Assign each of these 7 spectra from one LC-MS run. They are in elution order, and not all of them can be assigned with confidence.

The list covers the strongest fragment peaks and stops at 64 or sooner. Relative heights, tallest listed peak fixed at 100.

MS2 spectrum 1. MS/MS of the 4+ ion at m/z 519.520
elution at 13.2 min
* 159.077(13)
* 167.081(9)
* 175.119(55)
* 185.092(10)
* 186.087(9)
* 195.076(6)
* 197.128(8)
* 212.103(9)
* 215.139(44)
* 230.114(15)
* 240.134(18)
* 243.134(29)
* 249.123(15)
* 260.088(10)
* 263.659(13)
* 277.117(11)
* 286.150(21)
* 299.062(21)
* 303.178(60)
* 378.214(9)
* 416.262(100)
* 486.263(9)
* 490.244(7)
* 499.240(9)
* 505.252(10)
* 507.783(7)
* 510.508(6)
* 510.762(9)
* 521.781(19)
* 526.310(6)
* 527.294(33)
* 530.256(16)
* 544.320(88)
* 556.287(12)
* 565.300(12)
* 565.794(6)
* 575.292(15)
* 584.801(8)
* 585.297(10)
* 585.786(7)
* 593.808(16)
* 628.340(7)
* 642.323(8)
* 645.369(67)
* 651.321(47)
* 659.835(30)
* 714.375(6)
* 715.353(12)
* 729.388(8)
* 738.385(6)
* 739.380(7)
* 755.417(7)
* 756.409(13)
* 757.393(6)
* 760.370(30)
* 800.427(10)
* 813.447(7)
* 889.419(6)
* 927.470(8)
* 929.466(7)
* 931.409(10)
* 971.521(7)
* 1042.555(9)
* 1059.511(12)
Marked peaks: 175.12 = y1 +R, 303.18 = y2 +Q, 416.26 = y3 +I, 544.32 = y4 +Q, 645.37 = y5 +T, 243.13 = b2 +IE, 813.45 = b7, 971.52 = b9 +SA, 486.26 = b9++, 1042.56 = b10 +A, 521.78 = b10++, 565.30 = b11++ +S, 593.81 = b12++ +G, 651.32 = b13++ +D, 715.35 = b14++ +Q, 286.15 = y2-NH3, 526.31 = y4-H2O, 527.29 = y4-NH3, 628.34 = y5-NH3, 755.42 = y6-H2O, 378.21 = y6-H2O++, 927.47 = y8-H2O, 556.29 = b11-H2O++, 584.80 = b12-H2O++, 585.30 = b12-NH3++, 215.14 = a2, 159.08 = int SA, 212.10 = int QT-H2O, 230.11 = int QT, 260.09 = int SGD
Leading candidate: IEKGKEQSAASGDQTQIQR isolated at M+1
Estimated confidence: 99%
PTMs: none
Formula: C84H144N28O33
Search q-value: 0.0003
Protein's organism: Arabidopsis thaliana
Precursor neutral mass: 2074.051 Da (M+1 peak)
Residues whose order the peaks leave open: I1-E2, K3-Q7, S8-A9

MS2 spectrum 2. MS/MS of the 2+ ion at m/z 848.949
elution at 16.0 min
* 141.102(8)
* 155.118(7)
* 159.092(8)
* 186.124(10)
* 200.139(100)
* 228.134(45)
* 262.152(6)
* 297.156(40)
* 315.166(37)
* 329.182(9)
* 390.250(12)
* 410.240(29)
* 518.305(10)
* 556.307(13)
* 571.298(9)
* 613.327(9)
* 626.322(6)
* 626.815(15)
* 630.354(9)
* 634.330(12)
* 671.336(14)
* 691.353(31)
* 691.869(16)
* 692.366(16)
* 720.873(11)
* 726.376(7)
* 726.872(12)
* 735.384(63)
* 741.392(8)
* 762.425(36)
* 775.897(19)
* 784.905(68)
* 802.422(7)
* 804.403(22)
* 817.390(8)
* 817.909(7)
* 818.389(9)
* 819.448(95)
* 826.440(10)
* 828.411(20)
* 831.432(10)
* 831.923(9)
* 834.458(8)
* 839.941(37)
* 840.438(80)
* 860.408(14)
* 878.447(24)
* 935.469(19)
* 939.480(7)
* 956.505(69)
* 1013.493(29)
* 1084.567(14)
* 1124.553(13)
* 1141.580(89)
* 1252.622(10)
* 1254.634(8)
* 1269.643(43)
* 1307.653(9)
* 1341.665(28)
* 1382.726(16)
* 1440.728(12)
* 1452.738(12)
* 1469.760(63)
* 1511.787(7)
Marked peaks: 390.25 = y3 +SRK, 518.31 = y4 +Q, 762.43 = y6 +PF, 819.45 = y7 +G, 956.51 = y8 +H, 1084.57 = y9 +Q, 1141.58 = y10 +G, 571.30 = y10++, 1269.64 = y11 +Q, 1382.73 = y12 +L, 691.87 = y12++, 1469.76 = y13 +S, 735.38 = y13++, 228.13 = b2 +(+57.02)-AV, 315.17 = b3 +S, 556.31 = b5 +LQ, 613.33 = b6 +G, 741.39 = b7 +Q, 878.45 = b8 +H, 935.47 = b9 +G, 1307.65 = b12 +PFQ, 775.90 = b14++ +SR, 802.42 = y7-NH3, 939.48 = y8-NH3, 1124.55 = y10-NH3, 1252.62 = y11-NH3, 626.32 = y11-H2O++, 626.82 = y11-NH3++, 1452.74 = y13-NH3, 726.38 = y13-H2O++, 726.87 = y13-NH3++, 297.16 = b3-H2O, 410.24 = b4-H2O, 200.14 = a2, 839.94 = precursor-H2O++, 840.44 = precursor-NH3++, 329.18 = int SLQ, 692.37 = y12++ iso1
Leading candidate: (+57.02)-AVSLQGQHGPFQSRK
Estimated confidence: 70%
Precursor neutral mass: 1695.883 Da

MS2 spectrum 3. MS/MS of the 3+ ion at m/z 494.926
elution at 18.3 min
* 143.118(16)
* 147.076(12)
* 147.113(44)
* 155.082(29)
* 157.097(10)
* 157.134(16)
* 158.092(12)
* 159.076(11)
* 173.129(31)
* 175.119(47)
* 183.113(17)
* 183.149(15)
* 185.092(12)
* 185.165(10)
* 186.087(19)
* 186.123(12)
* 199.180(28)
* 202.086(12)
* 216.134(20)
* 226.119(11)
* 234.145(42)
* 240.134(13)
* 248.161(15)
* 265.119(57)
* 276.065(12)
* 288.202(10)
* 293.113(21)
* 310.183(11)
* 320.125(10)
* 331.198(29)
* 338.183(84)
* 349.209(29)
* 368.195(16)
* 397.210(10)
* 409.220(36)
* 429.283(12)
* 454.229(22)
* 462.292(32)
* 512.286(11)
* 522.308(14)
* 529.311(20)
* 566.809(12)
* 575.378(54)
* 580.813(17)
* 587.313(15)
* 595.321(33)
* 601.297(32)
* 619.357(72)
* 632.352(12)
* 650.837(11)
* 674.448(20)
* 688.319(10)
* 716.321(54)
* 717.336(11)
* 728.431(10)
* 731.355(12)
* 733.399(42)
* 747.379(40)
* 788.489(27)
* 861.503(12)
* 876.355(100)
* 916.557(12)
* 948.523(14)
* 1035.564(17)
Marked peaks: 175.12 = y1 +R, 338.18 = y2 +Y, 409.22 = y3 +A, 522.31 = y4 +L, 619.36 = y5 +P, 310.18 = y5++, 733.40 = y6 +N, 861.50 = y7 +K, 948.52 = y8 +S, 1035.56 = y9 +S, 566.81 = y10++ +P, 595.32 = y11++ +G, 293.11 = b2 +YE, 158.09 = y1-NH3, 650.84 = y12-H2O++, 265.12 = a2
Leading candidate: YEGPSSKNPLAYR isolated at M+1
Estimated confidence: 90%
PTMs: none
Formula: C66H100N18O21
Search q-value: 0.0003
Precursor neutral mass: 1481.756 Da (M+1 peak)
Residues whose order the peaks leave open: Y1-E2

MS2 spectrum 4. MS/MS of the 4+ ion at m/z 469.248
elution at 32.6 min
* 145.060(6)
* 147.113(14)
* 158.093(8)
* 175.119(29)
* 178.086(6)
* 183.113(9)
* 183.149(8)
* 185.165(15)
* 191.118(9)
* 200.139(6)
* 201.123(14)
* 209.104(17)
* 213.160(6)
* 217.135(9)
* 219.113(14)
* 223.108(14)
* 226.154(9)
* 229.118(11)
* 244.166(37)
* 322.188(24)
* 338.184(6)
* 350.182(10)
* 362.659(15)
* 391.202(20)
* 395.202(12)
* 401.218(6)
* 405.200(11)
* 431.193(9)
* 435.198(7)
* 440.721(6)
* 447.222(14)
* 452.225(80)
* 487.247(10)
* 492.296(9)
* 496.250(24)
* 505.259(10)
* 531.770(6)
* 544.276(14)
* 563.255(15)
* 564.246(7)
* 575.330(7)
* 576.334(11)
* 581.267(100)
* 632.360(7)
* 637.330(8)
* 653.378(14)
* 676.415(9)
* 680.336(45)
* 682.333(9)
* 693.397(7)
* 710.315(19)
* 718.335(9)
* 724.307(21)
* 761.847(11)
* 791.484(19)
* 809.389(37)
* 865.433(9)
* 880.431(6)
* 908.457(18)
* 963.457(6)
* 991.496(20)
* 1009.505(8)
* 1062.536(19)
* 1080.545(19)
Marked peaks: 175.12 = y1 +R, 338.18 = y2 +Y, 395.20 = y3 +G, 452.23 = y4 +G, 581.27 = y5 +E, 680.34 = y6 +V, 145.06 = b2 +SG, 431.19 = b5 +SQA, 710.32 = b8 +AHA, 809.39 = b9 +V, 405.20 = b9++, 908.46 = b10 +V, 1009.51 = b11 +T, 505.26 = b11++, 1080.55 = b12 +A, 158.09 = y1-NH3, 435.20 = y4-NH3, 563.26 = y5-H2O, 564.25 = y5-NH3, 991.50 = b11-H2O, 496.25 = b11-H2O++, 1062.54 = b12-H2O, 531.77 = b12-H2O++, 183.11 = int VT-H2O, 185.17 = int IV-CO, 201.12 = int VT, 209.10 = int AH, 213.16 = int IV, 229.12 = int VE
Leading candidate: SGSQAAHAVVTAIVEGGYR isolated at M+1
Estimated confidence: 99%
PTMs: none
Formula: C80H129N25O27
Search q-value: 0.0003
Precursor neutral mass: 1872.963 Da (M+1 peak)
Residues whose order the peaks leave open: S1-G2, S3-A5, A6-A8

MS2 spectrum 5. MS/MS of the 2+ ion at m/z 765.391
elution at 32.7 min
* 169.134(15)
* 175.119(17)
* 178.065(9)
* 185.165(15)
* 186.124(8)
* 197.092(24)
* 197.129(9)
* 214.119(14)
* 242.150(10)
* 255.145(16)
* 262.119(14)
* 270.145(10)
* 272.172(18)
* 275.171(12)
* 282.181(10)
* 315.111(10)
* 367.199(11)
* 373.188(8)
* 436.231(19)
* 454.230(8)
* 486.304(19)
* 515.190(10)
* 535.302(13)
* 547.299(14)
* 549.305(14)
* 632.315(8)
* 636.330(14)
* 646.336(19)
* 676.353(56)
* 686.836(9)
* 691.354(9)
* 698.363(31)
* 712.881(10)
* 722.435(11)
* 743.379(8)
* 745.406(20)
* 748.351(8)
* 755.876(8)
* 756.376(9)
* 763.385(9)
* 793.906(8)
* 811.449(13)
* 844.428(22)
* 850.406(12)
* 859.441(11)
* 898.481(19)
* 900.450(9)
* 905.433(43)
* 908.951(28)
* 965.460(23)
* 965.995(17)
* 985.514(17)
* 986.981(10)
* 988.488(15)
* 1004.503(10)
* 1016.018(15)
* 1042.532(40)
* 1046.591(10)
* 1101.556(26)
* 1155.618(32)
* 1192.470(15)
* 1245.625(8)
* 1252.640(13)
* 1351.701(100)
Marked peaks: 632.32 = y6, 859.44 = y9 +GAV, 988.49 = y10 +E, 1245.63 = y13 +GTV, 214.12 = b2 +(+43.01)-AV, 186.12 = a2, 756.38 = precursor-H2O++
Leading candidate: (+43.01)-AVAGTVEGAVGYAGHK
Estimated confidence: 35%
Precursor neutral mass: 1528.767 Da

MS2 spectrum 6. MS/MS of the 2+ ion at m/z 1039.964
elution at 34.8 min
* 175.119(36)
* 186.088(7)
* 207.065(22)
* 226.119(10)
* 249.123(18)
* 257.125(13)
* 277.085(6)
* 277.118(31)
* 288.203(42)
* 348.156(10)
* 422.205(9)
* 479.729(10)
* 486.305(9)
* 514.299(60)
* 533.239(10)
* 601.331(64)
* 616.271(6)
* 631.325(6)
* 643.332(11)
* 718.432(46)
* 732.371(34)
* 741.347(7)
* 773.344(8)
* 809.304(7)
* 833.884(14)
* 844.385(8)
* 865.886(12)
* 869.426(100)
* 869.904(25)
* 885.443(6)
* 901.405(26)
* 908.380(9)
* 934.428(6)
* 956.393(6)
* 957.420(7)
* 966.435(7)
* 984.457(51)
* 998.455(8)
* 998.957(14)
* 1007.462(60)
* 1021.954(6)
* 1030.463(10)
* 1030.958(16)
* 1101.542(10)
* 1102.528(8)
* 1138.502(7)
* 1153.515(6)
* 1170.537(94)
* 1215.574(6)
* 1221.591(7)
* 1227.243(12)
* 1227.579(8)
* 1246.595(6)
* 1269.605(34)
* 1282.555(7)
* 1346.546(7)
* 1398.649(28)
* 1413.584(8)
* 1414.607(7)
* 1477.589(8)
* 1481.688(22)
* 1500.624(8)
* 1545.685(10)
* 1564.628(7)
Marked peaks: 175.12 = y1 +R, 288.20 = y2 +L, 514.30 = y4 +PE, 601.33 = y5 +S, 732.37 = y6 +M, 869.43 = y7 +H, 984.46 = y8 +D, 1170.54 = y9 +W, 1269.61 = y10 +V, 1398.65 = y11 +E, 1545.69 = y12 +M(+15.99), 773.34 = y12++, 865.89 = y14++ +GQ, 901.41 = y15++ +A, 277.12 = b2 +FE, 348.16 = b3 +A, 533.24 = b5 +GQ, 908.38 = b8 +M(+15.99)EV, 1346.55 = b11 +WDH, 1477.59 = b12 +M, 1564.63 = b13 +S, 1153.52 = y9-NH3, 1481.69 = y12-CH4SO, 741.35 = y12-CH4SO++, 833.88 = y14-CH4SO++, 957.42 = y16-NH3++, 616.27 = b6-CH4SO, 844.39 = b8-CH4SO, 1282.56 = b11-CH4SO, 1413.58 = b12-CH4SO, 1500.62 = b13-CH4SO, 249.12 = a2, 1007.46 = precursor-CH4SO++, 1030.46 = precursor-H2O++, 186.09 = int GQ, 257.13 = int AGQ, 277.09 = int M(+15.99)E, 1030.96 = precursor-H2O++ iso1
Leading candidate: FEAGQM(+15.99)EVWDHMSPELR isolated at M+1
Estimated confidence: 99%
PTMs: oxidation on M6
Formula: C90H132N24O29S2
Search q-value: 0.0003
Precursor neutral mass: 2077.913 Da (M+1 peak)
Residues whose order the peaks leave open: F1-E2, G4-Q5, P14-E15

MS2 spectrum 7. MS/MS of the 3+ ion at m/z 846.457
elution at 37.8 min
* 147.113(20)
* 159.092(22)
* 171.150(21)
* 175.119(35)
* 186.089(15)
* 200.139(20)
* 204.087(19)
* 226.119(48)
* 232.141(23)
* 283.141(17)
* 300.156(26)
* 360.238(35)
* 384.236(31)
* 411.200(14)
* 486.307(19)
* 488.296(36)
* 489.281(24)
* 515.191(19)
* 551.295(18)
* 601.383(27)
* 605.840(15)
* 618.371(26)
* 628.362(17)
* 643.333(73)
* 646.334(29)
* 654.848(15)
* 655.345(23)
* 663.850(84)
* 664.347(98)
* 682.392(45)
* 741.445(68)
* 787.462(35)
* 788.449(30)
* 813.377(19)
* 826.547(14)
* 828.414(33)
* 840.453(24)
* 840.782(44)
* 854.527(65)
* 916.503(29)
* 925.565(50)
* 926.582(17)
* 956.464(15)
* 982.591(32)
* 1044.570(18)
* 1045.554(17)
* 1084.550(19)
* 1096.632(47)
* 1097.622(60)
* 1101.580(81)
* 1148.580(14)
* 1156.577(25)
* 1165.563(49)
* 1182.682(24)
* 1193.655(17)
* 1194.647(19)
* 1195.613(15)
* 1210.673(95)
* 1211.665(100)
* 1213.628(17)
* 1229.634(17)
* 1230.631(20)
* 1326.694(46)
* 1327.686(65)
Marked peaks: 147.11 = y1 +K, 360.24 = y3 +GR, 488.30 = y4 +Q, 601.38 = y5 +L, 787.46 = y6 +W, 916.50 = y7 +E, 1044.57 = y8 +Q, 1101.58 = y9 +G, 551.30 = y9++, 1229.63 = y10 +Q, 1326.69 = y11 +P, 663.85 = y11++, 1211.67 = y21++, 384.24 = b3 +NLR, 628.36 = b5 +PF, 741.45 = b6 +L, 854.53 = b7 +I, 925.57 = b8 +A, 982.59 = b9 +G, 1096.63 = b10 +N, 1210.67 = b11 +N, 605.84 = b11++, 1084.55 = y9-NH3, 654.85 = y11-H2O++, 655.35 = y11-NH3++, 232.14 = b4-H2O++, 1193.66 = b11-NH3, 200.14 = a2, 1182.68 = a11, 840.45 = precursor-NH3+++, 186.09 = int QG, 226.12 = int PQ, 283.14 = int PQG, 411.20 = int PQGQ, 159.09 = imm(W), 664.35 = y11++ iso1, 840.78 = precursor-NH3+++ iso1, 1230.63 = y10 iso1
Leading candidate: NLRPFLIAGNNPQGQEWLQGRK isolated at M+1
Estimated confidence: 85%
PTMs: none
Formula: C113H178N36O31
Protein's organism: Arabidopsis thaliana
Precursor neutral mass: 2536.349 Da (M+1 peak)
Residues whose order the peaks leave open: L2-R3, P4-F5, G20-R21

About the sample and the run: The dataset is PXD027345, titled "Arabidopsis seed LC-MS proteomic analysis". Sample: Arabidopsis thaliana. Experimental condition: strain: Columbia-0; material: germinating seeds; genotype: wild type; extract: total protein, chloroform/methanol precipitation, tryptic digest. The digestion used trypsin. Data were collected with HCD fragmentation on Q Exactive HF.